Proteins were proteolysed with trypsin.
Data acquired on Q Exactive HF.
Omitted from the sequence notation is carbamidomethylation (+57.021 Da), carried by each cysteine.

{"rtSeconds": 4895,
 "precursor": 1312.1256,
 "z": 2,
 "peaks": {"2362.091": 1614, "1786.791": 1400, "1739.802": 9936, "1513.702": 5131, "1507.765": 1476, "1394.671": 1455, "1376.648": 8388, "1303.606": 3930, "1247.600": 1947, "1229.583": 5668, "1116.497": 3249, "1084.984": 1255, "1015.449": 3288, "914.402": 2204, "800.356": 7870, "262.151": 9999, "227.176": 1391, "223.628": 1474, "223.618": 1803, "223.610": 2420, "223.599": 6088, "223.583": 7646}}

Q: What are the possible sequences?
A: IIIDSNNNPEHFLTTNPYYDSR
Confidence in the match: almost certain

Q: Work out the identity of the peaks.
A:
227.18	b(2)
262.15	y(2)
800.36	y(6)
914.40	y(7)
1015.45	y(8)
1084.98	y(18)(2+)
1116.50	y(9)
1229.58	y(10)
1247.60	b(11)
1303.61	precursor-17(2+)
1376.65	y(11)
1394.67	b(12)
1507.77	b(13)
1513.70	y(12)
1739.80	y(14)
2362.09	b(20)

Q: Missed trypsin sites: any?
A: It has none.

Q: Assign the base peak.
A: The signal at m/z 262.151 is annotated y(2): the last 2 residues (SR), charge 1+.

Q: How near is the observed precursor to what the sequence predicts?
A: The mass error is +0.6 ppm, as the calculated m/z is 1312.1248.